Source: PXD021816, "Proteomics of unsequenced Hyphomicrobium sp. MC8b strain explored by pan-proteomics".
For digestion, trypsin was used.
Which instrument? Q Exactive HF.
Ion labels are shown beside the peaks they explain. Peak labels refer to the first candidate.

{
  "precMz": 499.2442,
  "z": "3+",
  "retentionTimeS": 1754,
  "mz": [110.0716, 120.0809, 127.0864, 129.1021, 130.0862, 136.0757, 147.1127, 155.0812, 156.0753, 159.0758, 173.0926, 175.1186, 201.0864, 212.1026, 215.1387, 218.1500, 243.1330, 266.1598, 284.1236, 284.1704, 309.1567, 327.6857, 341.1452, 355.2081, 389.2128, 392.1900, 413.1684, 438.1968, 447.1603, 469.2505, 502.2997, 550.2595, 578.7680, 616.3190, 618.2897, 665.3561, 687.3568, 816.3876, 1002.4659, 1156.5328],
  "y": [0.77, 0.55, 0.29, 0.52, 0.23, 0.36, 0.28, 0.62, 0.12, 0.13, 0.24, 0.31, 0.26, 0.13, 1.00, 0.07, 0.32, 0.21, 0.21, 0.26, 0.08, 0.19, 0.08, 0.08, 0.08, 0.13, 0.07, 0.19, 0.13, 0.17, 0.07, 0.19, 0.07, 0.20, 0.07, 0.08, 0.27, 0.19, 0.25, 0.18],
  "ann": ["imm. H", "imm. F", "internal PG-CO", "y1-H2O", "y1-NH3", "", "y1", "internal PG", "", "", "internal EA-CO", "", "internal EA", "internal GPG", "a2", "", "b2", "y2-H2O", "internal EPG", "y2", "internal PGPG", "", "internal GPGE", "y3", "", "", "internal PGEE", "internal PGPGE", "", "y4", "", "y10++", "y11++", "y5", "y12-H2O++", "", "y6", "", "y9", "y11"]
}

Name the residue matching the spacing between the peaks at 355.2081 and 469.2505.
Peak-to-peak difference 114.0424; matches asparagine (N), residue mass 114.0429.

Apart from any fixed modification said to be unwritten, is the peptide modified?
Nope.

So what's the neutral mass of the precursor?
Take the m/z, subtract 1.00728, multiply what remains by 3, and you get 1494.711 Da.

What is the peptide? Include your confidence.
IEPGPGEEAFNAHK
Estimated confidence: 0.99

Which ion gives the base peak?
m/z 215.1387 is a2: the first 2 residues (IE), charge 1+, minus CO.

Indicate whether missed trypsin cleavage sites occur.
There are none.

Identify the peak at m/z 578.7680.
m/z 578.7680 corresponds to y11++, i.e. the last 11 residues (GPGEEAFNAHK), charge 2+.